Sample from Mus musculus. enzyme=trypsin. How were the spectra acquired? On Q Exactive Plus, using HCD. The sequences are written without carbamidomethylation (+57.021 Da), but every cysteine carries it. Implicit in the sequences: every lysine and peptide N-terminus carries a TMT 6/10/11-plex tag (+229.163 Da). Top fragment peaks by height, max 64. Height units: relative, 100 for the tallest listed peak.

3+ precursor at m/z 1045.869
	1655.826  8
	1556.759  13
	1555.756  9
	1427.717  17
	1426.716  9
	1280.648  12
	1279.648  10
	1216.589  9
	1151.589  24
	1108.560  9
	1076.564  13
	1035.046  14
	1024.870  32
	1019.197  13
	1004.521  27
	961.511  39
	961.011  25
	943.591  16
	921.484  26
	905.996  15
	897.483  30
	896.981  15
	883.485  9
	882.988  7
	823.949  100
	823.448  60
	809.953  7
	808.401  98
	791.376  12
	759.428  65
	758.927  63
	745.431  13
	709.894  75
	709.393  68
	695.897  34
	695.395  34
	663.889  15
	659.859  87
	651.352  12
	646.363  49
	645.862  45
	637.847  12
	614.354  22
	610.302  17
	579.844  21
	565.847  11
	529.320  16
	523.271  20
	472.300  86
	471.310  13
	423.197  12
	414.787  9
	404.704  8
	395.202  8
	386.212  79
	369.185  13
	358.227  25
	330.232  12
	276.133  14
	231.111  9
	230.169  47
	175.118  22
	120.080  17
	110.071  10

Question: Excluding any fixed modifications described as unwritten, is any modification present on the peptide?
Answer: Yes. Modification list: oxidation on M14.

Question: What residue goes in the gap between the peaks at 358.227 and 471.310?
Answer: The gap equals 113.083 and corresponds to leucine or isoleucine (L/I), which has a residue mass of 113.084.

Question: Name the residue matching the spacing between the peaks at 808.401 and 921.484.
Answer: The observed gap, 113.083, agrees with the residue mass of leucine or isoleucine (L/I), 113.084.

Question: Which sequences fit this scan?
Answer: QLKDNTCVVEFQFM[Oxidation]LPTSHPNR
Match confidence: 99%

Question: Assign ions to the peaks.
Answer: imm(H) at 110.071, imm(F) at 120.080, y1 at 175.118, cleaved tag at 230.169, int. FQ at 276.133, a1 at 330.232, b1 at 358.227, y3-NH3 at 369.185, y3 at 386.212, y7(2+) at 404.704, b3(2+) at 414.787, int. FQF at 423.197, b2 at 471.310, b4(2+) at 472.300, y4 at 523.271, b5(2+) at 529.320, b6(2+) at 579.844, y5 at 610.302, b7-NH3(2+) at 651.352, b7(2+) at 659.859, b8(2+) at 709.393, b8(2+)+i at 709.894, b9(2+) at 758.927, b9(2+)+i at 759.428, y7-NH3 at 791.376, y7 at 808.401, b10(2+) at 823.448, b10(2+)+i at 823.949, b11(2+) at 896.981, b11(2+)+i at 897.483, y8 at 921.484, b4 at 943.591, b12(2+) at 961.011, b12(2+)+i at 961.511, y9-CH4SO at 1004.521, y10-CH4SO at 1151.589, y11-CH4SO at 1279.648, y11-CH4SO+i at 1280.648, y12-CH4SO at 1426.716, y13-CH4SO at 1555.756, y13-CH4SO+i at 1556.759

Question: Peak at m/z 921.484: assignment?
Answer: The peak at m/z 921.484 comes from y8, that is, the last 8 residues (LPTSHPNR), charge 1+.

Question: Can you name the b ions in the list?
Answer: b1, b2, b3, b4, b5, b6, b7, b8, b9, b10, b11 and b12.